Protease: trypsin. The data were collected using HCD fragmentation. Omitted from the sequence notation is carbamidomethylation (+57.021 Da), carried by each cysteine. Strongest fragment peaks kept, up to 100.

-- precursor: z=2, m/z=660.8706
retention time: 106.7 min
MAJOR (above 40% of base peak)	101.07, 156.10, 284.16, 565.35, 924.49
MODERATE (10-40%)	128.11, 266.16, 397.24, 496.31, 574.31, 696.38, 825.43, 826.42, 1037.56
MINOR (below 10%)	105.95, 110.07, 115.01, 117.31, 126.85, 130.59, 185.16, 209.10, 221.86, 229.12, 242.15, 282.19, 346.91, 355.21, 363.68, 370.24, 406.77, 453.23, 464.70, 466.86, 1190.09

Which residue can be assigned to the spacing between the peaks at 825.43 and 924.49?
They sit 99.06 apart, and that matches valine (V) (residue mass 99.07).

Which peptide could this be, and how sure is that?
(+42.01)-LQIVEMPLAHK
Probability: 99%

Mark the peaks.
{"y3": 355.21, "y5": 565.35, "y6": 696.38, "y7": 825.43, "y8": 924.49, "b1": 156.10, "b2": 284.16, "b3": 397.24, "b4": 496.31, "b9": 1037.56, "y2-H2O": 266.16, "y10-H2O++": 574.31, "a1": 128.11, "AH internal": 209.10, "VE internal": 229.12, "QI internal": 242.15, "imm. Q": 101.07, "imm. H": 110.07}